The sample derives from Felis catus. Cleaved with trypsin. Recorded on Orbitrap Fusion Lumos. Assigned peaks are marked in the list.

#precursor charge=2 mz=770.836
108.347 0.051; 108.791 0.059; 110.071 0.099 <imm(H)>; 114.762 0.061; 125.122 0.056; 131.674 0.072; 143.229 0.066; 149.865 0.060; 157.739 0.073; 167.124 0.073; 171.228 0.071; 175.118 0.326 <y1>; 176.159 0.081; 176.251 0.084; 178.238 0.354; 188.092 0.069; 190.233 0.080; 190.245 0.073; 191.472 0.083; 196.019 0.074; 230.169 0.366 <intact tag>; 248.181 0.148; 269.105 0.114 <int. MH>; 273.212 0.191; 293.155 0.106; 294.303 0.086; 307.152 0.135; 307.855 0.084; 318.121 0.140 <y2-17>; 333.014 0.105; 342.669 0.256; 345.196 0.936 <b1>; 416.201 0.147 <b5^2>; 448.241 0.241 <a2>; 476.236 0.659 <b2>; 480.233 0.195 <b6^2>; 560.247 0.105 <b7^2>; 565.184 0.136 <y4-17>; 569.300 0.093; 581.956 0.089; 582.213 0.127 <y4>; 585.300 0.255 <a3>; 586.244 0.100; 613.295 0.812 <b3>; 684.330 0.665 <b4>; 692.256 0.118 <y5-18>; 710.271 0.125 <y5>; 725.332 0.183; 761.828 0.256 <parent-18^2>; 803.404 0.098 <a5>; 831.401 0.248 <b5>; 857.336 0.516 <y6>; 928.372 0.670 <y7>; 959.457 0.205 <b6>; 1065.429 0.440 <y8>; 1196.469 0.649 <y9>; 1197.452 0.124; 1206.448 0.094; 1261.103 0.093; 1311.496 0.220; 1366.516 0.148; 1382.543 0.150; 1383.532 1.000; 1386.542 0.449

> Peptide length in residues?
10 amino acid residues.

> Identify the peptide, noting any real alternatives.
1) (+229.16)-DMHAFQC(+57.02)SC(+57.02)R | 99%

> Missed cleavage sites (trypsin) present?
None were missed.